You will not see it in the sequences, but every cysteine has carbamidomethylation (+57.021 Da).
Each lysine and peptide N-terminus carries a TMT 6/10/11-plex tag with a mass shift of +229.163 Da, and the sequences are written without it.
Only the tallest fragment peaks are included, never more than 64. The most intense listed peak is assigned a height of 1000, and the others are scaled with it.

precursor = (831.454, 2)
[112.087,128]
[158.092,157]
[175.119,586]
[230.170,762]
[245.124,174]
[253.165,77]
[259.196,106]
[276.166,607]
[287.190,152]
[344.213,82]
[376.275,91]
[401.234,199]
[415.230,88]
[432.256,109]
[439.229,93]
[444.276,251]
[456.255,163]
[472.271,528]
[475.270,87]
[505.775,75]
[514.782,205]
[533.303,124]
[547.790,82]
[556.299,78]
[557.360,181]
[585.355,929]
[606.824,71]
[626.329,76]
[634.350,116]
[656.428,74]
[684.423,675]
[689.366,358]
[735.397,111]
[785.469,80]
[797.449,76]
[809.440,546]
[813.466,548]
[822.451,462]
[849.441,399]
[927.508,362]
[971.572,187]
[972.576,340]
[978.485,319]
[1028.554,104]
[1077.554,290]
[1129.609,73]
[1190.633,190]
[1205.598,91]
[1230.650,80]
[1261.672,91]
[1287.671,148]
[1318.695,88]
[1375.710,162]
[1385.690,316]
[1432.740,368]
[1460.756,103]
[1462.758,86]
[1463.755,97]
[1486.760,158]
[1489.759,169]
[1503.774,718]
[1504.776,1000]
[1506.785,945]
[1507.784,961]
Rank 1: GGGALVENTTTGLSR
Est. probability: 99%
Modifications: only the fixed ones
Molecular formula: C66[13C]4H121N20[15N]O25
Backbone bonds with an ion: 13 of 14
Taxon: Mus musculus
Neutral mass: 1660.893 Da
Identified fragments: 112.087 (imm R-NH3); 158.092 (y1-NH3); 175.119 (y1); 230.170 (cleaved tag); 245.124 (y2-NH3); 259.196 (a1); 287.190 (b1); 344.213 (b2); 401.234 (b3); 415.230 (y4-NH3); 432.256 (y4); 444.276 (a4); 472.271 (b4); 533.303 (y5); 557.360 (a5); 585.355 (b5); 634.350 (y6); 656.428 (a6); 684.423 (b6); 735.397 (y7); 785.469 (a7); 813.466 (b7); 822.451 (prec-H2O++); 849.441 (y8); 927.508 (b8); 978.485 (y9); 1028.554 (b9); 1077.554 (y10); 1129.609 (b10); 1190.633 (y11); 1230.650 (b11); 1261.672 (y12); 1287.671 (b12); 1318.695 (y13); 1375.710 (y14)

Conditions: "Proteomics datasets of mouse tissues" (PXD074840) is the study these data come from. The analysed material came from Mus musculus. Sample details: strain: C57BL/6N; sex: male and female mixed in TMT set. Peptides were produced with trypsin as the protease. Fragmentation: HCD; instrument: Orbitrap Exploris 240.